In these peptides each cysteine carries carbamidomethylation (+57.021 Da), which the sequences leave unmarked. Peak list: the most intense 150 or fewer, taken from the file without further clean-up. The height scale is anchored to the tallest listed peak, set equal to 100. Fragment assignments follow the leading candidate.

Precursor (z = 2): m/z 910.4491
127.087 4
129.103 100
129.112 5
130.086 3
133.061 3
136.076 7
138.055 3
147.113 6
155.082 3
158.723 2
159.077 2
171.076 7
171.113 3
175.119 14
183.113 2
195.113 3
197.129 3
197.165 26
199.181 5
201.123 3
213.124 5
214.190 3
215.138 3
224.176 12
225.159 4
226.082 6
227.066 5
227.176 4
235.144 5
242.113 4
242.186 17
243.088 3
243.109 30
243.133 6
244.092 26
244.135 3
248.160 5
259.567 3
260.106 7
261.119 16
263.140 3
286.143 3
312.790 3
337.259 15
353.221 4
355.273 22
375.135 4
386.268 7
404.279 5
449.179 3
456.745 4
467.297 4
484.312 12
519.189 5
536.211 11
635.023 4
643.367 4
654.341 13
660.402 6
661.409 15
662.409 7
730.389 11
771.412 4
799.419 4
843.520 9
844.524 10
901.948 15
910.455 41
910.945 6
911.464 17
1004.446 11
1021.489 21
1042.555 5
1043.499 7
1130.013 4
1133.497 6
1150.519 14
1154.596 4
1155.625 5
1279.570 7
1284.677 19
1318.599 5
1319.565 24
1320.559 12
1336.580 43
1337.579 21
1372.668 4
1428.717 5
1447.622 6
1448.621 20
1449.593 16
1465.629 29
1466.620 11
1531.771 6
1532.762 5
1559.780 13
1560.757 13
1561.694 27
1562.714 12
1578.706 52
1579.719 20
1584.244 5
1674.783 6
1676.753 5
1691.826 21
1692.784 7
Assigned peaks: 133.061 (y(1) +N); 261.119 (y(2) +Q); 449.179 (y(4) +GM); 536.211 (y(5) +S); 1021.489 (y(9)); 1150.519 (y(10) +E); 1279.570 (y(11) +E); 1336.580 (y(12) +G); 1465.629 (y(13) +E); 1578.706 (y(14) +L); 242.186 (b(2) +KL); 355.273 (b(3) +L); 484.312 (b(4) +E); 799.419 (b(7) +GEE); 1042.555 (b(9) +SR); 1155.625 (b(10) +L); 1284.677 (b(11) +E); 1428.717 (b(13) +SG); 1559.780 (b(14) +M); 243.109 (y(2)-H2O); 244.092 (y(2)-NH3); 375.135 (y(3)-NH3); 519.189 (y(5)-NH3); 1004.446 (y(9)-NH3); 1133.497 (y(10)-NH3); 1319.565 (y(12)-NH3); 1447.622 (y(13)-H2O); 1561.694 (y(14)-NH3); 1674.783 (y(15)-NH3); 224.176 (b(2)-H2O); 225.159 (b(2)-NH3); 337.259 (b(3)-H2O); 214.190 (a(2)); 1531.771 (a(14)); 199.181 (int(LL-CO)); 215.138 (int(LE-CO)); 227.176 (int(LL)); 243.133 (int(LE)); 260.106 (int(MQ)); 129.112 (immonium R); 1320.559 (y(12)-NH3 iso1); 1337.579 (y(12) iso1); 1466.620 (y(13) iso1); 1532.762 (a(14) iso1); 1579.719 (y(14) iso1)
Candidates, best first:
  KLLEGEESRLESGMQN (confidence 99%)
Molecular formula: C74H126N22O29S; Calculated mass: 1818.8782 Da; Matched intensity: 52%; Bond coverage: 13 of 15; Residues the ladder does not order: K1-L2, S8-R9

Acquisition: Species of origin: Homo sapiens. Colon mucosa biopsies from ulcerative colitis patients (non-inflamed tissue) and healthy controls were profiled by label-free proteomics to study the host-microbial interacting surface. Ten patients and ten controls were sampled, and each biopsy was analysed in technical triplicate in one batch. Conditions of this sample: material: colon mucosa biopsy (sigmoid); clinical group: ulcerative colitis (non-inflamed tissue); method: nanoLC C18, Q Exactive Plus, positive DDA, label-free. Fragmentation method: HCD.